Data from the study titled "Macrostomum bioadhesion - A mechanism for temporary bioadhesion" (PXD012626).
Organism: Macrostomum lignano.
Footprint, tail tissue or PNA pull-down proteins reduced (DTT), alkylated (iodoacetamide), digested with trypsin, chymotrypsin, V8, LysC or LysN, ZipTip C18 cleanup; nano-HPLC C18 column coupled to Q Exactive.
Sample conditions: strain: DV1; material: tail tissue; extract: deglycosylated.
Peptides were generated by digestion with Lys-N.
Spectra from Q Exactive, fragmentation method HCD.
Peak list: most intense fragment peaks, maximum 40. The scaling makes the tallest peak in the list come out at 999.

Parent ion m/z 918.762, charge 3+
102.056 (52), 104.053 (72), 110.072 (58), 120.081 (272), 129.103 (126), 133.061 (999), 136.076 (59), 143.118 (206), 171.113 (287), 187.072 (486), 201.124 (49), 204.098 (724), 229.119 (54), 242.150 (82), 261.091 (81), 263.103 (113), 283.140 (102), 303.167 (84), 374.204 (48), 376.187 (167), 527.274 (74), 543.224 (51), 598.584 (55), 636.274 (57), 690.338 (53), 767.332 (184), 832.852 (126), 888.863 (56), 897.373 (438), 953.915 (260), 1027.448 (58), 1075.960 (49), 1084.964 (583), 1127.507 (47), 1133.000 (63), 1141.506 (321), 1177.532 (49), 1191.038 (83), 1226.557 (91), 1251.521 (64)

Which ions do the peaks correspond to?
133.06 y1, 204.10 y2, 303.17 y3, 374.20 y4, 527.27 b4, 690.34 b5, 1251.52 b11, 767.33 b14++, 832.85 b15++, 897.37 b16++, 953.92 b17++, 1027.45 b18++, 1084.96 b19++, 1141.51 b20++, 1191.04 b21++, 1226.56 b22++, 187.07 y2-NH3, 888.86 b16-NH3++, 1075.96 b19-H2O++, 1133.00 b20-NH3++, 143.12 int(VA-CO), 171.11 int(VA), 201.12 int(DL-CO), 229.12 int(DL), 242.15 int(AVA), 261.09 int(ME), 263.10 int(FD), 283.14 int(PGQ), 376.19 int(IFD), 543.22 int(PGQME), 102.06 imm. E, 104.05 imm. M, 110.07 imm. H, 120.08 imm. F, 136.08 imm. Y

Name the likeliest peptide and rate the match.
1) KNFHYGETC(+57.02)GGPGQMEIFDLVAVAN (confidence 99%)

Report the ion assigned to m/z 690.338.
m/z 690.338, ion b5, the first 5 residues (KNFHY), charge 1+.

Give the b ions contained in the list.
b4, b5, b11, b14, b15, b16, b17, b18, b19, b20, b21 and b22.